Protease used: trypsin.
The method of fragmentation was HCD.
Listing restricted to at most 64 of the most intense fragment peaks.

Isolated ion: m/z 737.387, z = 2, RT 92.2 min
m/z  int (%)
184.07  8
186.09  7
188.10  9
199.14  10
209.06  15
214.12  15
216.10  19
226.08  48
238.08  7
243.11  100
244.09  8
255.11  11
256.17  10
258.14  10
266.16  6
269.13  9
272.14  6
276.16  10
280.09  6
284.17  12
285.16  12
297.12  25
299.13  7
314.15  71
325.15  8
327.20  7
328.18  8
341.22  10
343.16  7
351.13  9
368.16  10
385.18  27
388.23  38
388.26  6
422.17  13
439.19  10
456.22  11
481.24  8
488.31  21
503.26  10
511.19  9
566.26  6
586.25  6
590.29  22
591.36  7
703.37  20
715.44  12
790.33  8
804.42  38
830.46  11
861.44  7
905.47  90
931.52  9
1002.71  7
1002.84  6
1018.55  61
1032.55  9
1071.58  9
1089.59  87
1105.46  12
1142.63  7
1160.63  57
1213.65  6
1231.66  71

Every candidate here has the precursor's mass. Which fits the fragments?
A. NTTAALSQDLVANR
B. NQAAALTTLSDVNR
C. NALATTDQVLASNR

The answer is B. Matching the b and y ions to the spectrum gives 1 for A, 14 for B and 1 for C.

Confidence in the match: 0.99
Peaks accounted for: VN internal (214.12) | b2-NH3 (226.08) | b2 (243.11) | AAL internal (256.17) | y2-NH3 (272.14) | b3-NH3 (297.12) | b3 (314.15) | AAAL internal (327.20) | b4-NH3 (368.16) | b4 (385.18) | y3 (388.23) | b5-NH3 (439.19) | b5 (456.22) | y4 (503.26) | y5 (590.29) | y6 (703.37) | y7 (804.42) | y8 (905.47) | y9 (1018.55) | y10-H2O (1071.58) | y10 (1089.59) | y11 (1160.63) | y12-H2O (1213.65) | y12 (1231.66)